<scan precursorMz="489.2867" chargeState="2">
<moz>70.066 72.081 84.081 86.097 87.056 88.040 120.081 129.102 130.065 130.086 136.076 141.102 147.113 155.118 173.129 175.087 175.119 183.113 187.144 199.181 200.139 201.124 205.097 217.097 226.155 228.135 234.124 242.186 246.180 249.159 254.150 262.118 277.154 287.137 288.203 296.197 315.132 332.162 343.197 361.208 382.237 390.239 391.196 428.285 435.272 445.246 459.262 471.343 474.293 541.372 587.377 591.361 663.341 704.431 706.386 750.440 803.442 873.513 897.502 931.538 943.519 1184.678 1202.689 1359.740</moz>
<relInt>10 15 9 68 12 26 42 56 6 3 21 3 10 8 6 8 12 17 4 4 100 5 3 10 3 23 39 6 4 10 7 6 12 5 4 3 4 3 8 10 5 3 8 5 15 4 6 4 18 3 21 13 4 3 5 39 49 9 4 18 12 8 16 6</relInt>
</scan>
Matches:
- NLYIIS(fo)VK (confidence 90%)
Theoretical neutral mass: 976.5593 Da; Precursor mass error: -0.5 ppm; Intensity explained: 51%; Backbone bonds with an ion: 6 of 7; Observed mass: 976.559 Da
Ions assigned: imm. V at 72.081 | imm. K-NH3 at 84.081 | imm. L/I at 86.097 | a1 at 87.056 | y1-H2O at 129.102 | y1-NH3 at 130.086 | imm. Y at 136.076 | y1 at 147.113 | a2 at 200.139 | b2 at 228.135 | y2 at 246.180 | int(LY-CO) at 249.159 | int(LY) at 277.154 | y3-H2O at 343.197 | y3 at 361.208 | int(LYI) at 390.239 | b3 at 391.196 | y4 at 474.293 | y5 at 587.377 | y6 at 750.440

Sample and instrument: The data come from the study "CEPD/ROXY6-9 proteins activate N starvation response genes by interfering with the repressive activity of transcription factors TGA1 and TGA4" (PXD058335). Taxonomy: Arabidopsis thaliana. Roots labeled with 150 µM biotin for 1 h; streptavidin bead enrichment of biotinylated proteins, SDS-PAGE in-gel trypsin digest, C18 StageTip cleanup; nanoLC-MS/MS on Q Exactive HF, DDA top10 HCD. Sample conditions: strain: Col-0; material: root; treatment: biotin 150 µM, 1 h; extract: streptavidin pull-down of biotinylated proteins. The digest was prepared with trypsin. Instrument: Q Exactive HF. Multiply charged fragments may be listed at their singly charged m/z, since the data were charge-deconvoluted.